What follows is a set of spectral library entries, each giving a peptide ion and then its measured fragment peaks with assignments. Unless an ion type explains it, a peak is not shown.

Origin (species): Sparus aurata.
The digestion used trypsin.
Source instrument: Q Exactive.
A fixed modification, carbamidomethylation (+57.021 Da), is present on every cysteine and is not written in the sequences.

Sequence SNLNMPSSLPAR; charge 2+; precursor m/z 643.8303
	727.404  100 (y7+)
	202.081  46 (b2+)
	972.486  20 (y9+)
	858.443  18 (y8+)
	343.207  16 (y3+)
	175.118  15 (y1+)
	104.053  15 (immonium M)
	429.206  10 (b4+)
	315.164  9 (b3+)
	560.247  7 (b5+)
	412.179  7 (b4-NH3+)
	326.179  6 (y3-NH3+)
	630.351  6 (y6+)
	185.054  6 (b2-NH3+)
Assignment confidence: confident, 99%

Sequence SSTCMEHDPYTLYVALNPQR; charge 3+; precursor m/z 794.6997
	698.390  100 (y6+)
	797.458  63 (y7+)
	960.521  48 (y8+)
	627.354  47 (y5+)
	514.271  44 (y4+)
	400.228  34 (y3+)
	948.314  25 (b8+)
	1291.466  23 (b11-H2O+)
	646.236  22 (b11-H2O++)
	175.118  21 (y1+)
	383.202  18 (y3-NH3+)
	702.778  16 (b12-H2O++)
	1422.557  12 (b12+)
	235.143  11 (YV-CO internal)
	1208.425  10 (b10+)
	1309.479  10 (b11+)
	711.783  9 (b12++)
	215.138  9 (TL internal)
	226.118  8 (PQ internal)
	655.744  8 (b11++ 13C)
	1405.556  8 (b12-H2O+ 13C)
	249.158  7 (LY-CO internal)
	1404.551  7 (b12-H2O+)
	171.112  7 (VA internal)
	187.143  7 (TL-CO internal)
	263.137  7 (YV internal)
	1073.606  7 (y9+)
	655.242  7 (b11++)
	277.153  6 (LY internal)
	1585.618  6 (b13+)
	497.244  6 (y4-NH3+)
	185.127  5 (AL internal)
	253.091  5 (HD internal)
	833.287  4 (b7+)
Assignment confidence: confident, 99%

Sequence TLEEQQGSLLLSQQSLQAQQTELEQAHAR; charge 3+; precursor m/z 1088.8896
	1269.158  100 (y23++ 13C)
	1381.671  76 (y12+)
	1083.547  73 (y19++)
	1182.581  69 (y10+)
	1054.527  67 (y9+)
	1310.638  66 (y11+)
	1509.735  59 (y13+)
	711.352  56 (y6+)
	383.214  52 (y3+)
	582.308  51 (y5+)
	1026.999  49 (y18++)
	824.434  45 (y7+)
	454.250  42 (y4+)
	1268.651  39 (y23++)
	1709.848  38 (y15+)
	1324.676  33 (y24-NH3++ 13C)
	2052.993  33 (y18+)
	1140.584  32 (y20++ 13C)
	259.091  31 (EE internal)
	1332.686  29 (y24++)
	1196.630  28 (y21++)
	729.343  26 (b6+)
	953.477  26 (y8+)
	240.097  25 (EQ-H2O internal)
	258.143  23 (GSL internal)
	258.108  23 (EQ internal)
	326.171  23 (b3-H2O+)
	257.123  22 (QQ internal)
	246.154  22 (y2+)
	344.179  22 (b3+)
	1131.570  21 (y20-NH3++)
	1461.246  21 (y26++)
	1388.201  21 (y25-NH3++)
	241.081  21 (EE-H2O internal)
	1140.075  20 (y20++)
	601.276  20 (b5+)
	1165.568  19 (y10-NH3+)
	1212.636  18 (b11+)
	1622.811  18 (y14+)
	1324.177  18 (y24-NH3++)
	230.112  18 (QT internal)
	1082.535  17 (b10-NH3+)
Assignment confidence: confident, 99%

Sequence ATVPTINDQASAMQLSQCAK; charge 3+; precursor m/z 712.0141
	593.267  100 (y5+)
	706.351  68 (y6+)
	254.148  63 (b3-H2O+)
	834.409  44 (y7+)
	817.382  38 (y7-NH3+)
	378.178  36 (y3+)
	147.112  34 (y1+)
	965.447  32 (y8+)
	155.081  29 (b2-H2O+)
	541.259  27 (PTIND internal)
	1123.516  25 (y10+)
	173.091  20 (b2+)
	506.237  20 (y4+)
	1036.476  18 (y9+)
	260.105  17 (MQ internal)
	426.232  17 (PTIN internal)
	199.106  17 (PT internal)
	489.208  16 (y4-NH3+)
	1194.549  15 (y11+)
	171.112  15 (PT-CO internal)
	181.096  15 (PT-H2O internal)
	669.316  13 (PTINDQ internal)
	218.149  13 (y2+)
	201.122  12 (y2-NH3+)
	197.127  12 (VP internal)
	408.702  11 (y7-H2O++)
	216.097  11 (SQ internal)
	923.426  10 (y17-NH3++)
	358.133  10 (NDQ internal)
Assignment confidence: confident, 99%

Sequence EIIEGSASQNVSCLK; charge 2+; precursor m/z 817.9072
	243.133  100 (b2+)
	215.139  94 (a2+)
	1150.549  61 (y11+)
	507.258  52 (y4+)
	1279.591  45 (y12+)
	935.460  36 (y8+)
	129.102  23 (y1-H2O+)
	720.368  22 (y6+)
	1093.527  20 (y10+)
	147.113  18 (y1+)
	1006.500  18 (y9+)
	1392.671  17 (y13+)
	338.206  15 (b3-H2O+)
	130.086  14 (y1-NH3+)
	420.226  13 (y3+)
	356.217  11 (b3+)
	606.328  11 (y5+)
	848.427  10 (y7+)
	225.122  10 (b2-H2O+)
	260.196  10 (y2+)
	300.154  9 (IEG internal)
	1261.580  8 (y12-H2O+)
	243.108  8 (QN internal)
	198.087  6 (SQ-H2O internal)
	187.071  6 (EG internal)
	387.187  5 (IEGS internal)
	611.302  5 (b6-H2O+)
	216.097  5 (SQ internal)
Assignment confidence: confident, 99%